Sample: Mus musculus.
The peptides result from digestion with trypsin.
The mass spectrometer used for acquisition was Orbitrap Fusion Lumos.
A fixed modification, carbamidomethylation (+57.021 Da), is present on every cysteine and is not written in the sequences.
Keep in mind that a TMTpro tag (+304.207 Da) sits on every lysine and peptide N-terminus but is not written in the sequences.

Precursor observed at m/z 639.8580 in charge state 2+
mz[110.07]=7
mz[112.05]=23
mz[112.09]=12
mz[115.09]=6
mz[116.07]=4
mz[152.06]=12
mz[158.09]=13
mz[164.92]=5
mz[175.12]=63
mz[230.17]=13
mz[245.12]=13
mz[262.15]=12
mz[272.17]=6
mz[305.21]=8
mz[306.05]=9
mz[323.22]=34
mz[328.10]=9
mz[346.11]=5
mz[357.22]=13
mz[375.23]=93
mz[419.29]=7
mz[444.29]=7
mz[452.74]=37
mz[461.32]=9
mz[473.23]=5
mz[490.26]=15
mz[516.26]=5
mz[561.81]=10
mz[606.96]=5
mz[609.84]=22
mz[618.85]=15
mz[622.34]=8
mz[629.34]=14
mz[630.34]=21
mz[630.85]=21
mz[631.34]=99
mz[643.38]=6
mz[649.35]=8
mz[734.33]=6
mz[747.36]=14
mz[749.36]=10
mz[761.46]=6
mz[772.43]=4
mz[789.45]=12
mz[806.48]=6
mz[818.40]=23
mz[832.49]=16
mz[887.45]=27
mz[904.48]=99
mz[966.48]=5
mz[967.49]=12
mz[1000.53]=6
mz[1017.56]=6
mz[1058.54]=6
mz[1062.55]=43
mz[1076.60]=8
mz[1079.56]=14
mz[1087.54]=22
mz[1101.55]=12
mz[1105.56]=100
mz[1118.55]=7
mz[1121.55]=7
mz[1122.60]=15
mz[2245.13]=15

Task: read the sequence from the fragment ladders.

Since the precursor at m/z 639.8580 has charge 2+, its neutral mass is 1277.701 Da.

y series, reading in from the C-terminus, initial value water plus a proton (19.018):
y1 175.12: +156.10 = R
y2 262.15: +87.03 = S
y3 375.23: +113.08 = L/I
y4 490.26: +115.03 = D
y6 747.36: +257.10 = a gap that fits A + W, or C(+57.02) + P, or E + Q (order open)
y7 818.40: +71.04 = A
What is left from the last y ion to MH+: 460.31 = R with the terminal +304.21

b series, reading in from the N-terminus, initial value a proton (1.007):
b1 461.32: +460.31 = R with the terminal +304.21
b(n) 789.45: +328.13 = a stretch of undetermined residues
b(n) 904.48: +115.03 = D
b(n) 1017.56: +113.08 = L/I
Last b ion to whole peptide (MH+, less water): 243.14 = a gap that fits R + S (order open)

Combined: RA{257.10}DLSR. These steps give only the mass of each gap. Each L may be isoleucine.

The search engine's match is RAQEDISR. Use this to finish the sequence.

QE accounts for the 257.10 gap (calc. 257.101).
The whole peptide comes to 1277.701 Da, against 1277.701 measured.

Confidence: 99%
Interpreted peaks: 112.09 -> immonium R-NH3, 158.09 -> y1-NH3, 175.12 -> y1, 245.12 -> y2-NH3, 262.15 -> y2, 305.21 -> cleaved tag, 357.22 -> y3-H2O, 375.23 -> y3, 452.74 -> b5²⁺, 461.32 -> b1, 473.23 -> y4-NH3, 490.26 -> y4, 630.85 -> p-H2O²⁺, 631.34 -> p-NH3²⁺, 643.38 -> b3-NH3, 747.36 -> y6, 761.46 -> a4, 772.43 -> b4-NH3, 789.45 -> b4, 818.40 -> y7, 887.45 -> b5-NH3, 904.48 -> b5, 1000.53 -> b6-NH3, 1017.56 -> b6